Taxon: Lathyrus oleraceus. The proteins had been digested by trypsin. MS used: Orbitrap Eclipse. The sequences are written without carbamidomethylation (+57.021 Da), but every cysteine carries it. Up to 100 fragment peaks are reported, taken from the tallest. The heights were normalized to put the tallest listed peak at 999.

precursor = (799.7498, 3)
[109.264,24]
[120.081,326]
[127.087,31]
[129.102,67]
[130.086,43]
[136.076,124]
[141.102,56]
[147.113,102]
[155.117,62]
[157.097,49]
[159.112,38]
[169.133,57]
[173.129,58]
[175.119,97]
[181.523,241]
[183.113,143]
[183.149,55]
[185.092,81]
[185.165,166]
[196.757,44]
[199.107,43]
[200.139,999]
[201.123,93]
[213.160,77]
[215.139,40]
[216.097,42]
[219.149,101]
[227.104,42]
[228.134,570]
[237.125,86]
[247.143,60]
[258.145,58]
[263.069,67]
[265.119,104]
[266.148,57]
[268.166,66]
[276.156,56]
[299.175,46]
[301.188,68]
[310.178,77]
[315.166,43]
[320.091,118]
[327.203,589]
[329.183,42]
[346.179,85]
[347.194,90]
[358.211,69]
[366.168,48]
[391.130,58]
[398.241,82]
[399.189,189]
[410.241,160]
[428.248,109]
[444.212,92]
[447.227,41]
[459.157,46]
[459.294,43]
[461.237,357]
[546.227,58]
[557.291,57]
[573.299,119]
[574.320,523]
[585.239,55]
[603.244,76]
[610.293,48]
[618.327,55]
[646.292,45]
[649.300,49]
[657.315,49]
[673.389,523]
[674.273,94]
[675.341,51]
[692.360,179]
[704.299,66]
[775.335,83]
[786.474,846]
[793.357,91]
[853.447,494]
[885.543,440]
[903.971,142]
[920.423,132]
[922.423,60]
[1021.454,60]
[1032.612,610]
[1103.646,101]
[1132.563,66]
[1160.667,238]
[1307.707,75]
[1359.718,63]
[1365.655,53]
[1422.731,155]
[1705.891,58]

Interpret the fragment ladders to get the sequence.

Precursor m/z 799.7498, charge 3+, neutral mass 2396.228 Da.

Reading the y ions from the C-terminus, with water plus a proton (19.018) as the start:
y1 147.113: +128.095 = K
y2 276.156: +129.043 = E
y3 347.194: +71.038 = A
y4 461.237: +114.043 = N
y5 574.320: +113.083 = L/I
y6 673.389: +99.069 = V
y7 786.474: +113.085 = L/I
y8 885.543: +99.069 = V
y9 1032.612: +147.069 = F
y10 1103.646: +71.034 = A
y11 1160.667: +57.021 = G
y12 1307.707: +147.040 = M(+15.99)
y13 1422.731: +115.024 = D
y? 1705.891: +283.160 = a gap of unknown composition
Gap from the last y ion to MH+: 691.34 = a gap of unknown composition

b ladder (N-terminus first), start = proton (1.007):
b2 228.134: +227.127 = a mass that would fit A + R, or L/I + N, or Q + V
b3 327.203: +99.069 = V
b4 428.248: +101.045 = T
b6 692.360: +264.112 = a mass that would fit T + Y

Sequence with mass gaps: [gap 227.127]VT[gap 264.112][gap 283.160]DM(+15.99)GAFVLVLNAEK. L stands for leucine or isoleucine, which have the same mass.

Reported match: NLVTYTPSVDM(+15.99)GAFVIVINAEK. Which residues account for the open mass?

The gap of 227.127 is NL, calculated 227.127.
The gap of 264.112 is YT, calculated 264.111.
The gap of 283.160 is PSV, calculated 283.153.
The whole peptide comes to 2396.230 Da, against 2396.228 measured.

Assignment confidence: 0.99
Assignments:
| m/z | ion |
|---|---|
| 147.113 | y1 +K |
| 276.156 | y2 +E |
| 347.194 | y3 +A |
| 461.237 | y4 +N |
| 574.320 | y5 +I |
| 673.389 | y6 +V |
| 786.474 | y7 +I |
| 885.543 | y8 +V |
| 1032.612 | y9 +F |
| 1103.646 | y10 +A |
| 1160.667 | y11 +G |
| 1307.707 | y12 +M(+15.99) |
| 1422.731 | y13 +D |
| 1705.891 | y16 +PSV |
| 853.447 | y16++ |
| 903.971 | y17++ +T |
| 228.134 | b2 +NL |
| 327.203 | b3 +V |
| 428.248 | b4 +T |
| 692.360 | b6 +YT |
| 129.102 | y1-H2O |
| 130.086 | y1-NH3 |
| 258.145 | y2-H2O |
| 329.183 | y3-H2O |
| 444.212 | y4-NH3 |
| 557.291 | y5-NH3 |
| 310.178 | b3-NH3 |
| 410.241 | b4-H2O |
| 573.299 | b5-H2O |
| 675.341 | b6-NH3 |
| 200.139 | a2 |
| 157.097 | PS-CO internal |
| 173.129 | VT-CO internal |
| 183.113 | VT-H2O internal |
| 185.092 | PS internal |
| 185.165 | LV-CO internal |
| 199.107 | TP internal |
| 201.123 | VT internal |
| 213.160 | LV internal |
| 219.149 | FV-CO internal |
| 237.125 | TY-CO internal |
| 247.143 | FV internal |
| 263.069 | DM(+15.99) internal |
| 265.119 | TY internal |
| 299.175 | INA internal |
| 320.091 | DM(+15.99)G internal |
| 366.168 | TYT internal |
| 391.130 | DM(+15.99)GA internal |
| 398.241 | VINA internal |
| 399.189 | PSVD internal |
| 546.227 | PSVDM(+15.99) internal |
| 603.244 | PSVDM(+15.99)G internal |
| 120.081 | F immonium |
| 136.076 | Y immonium |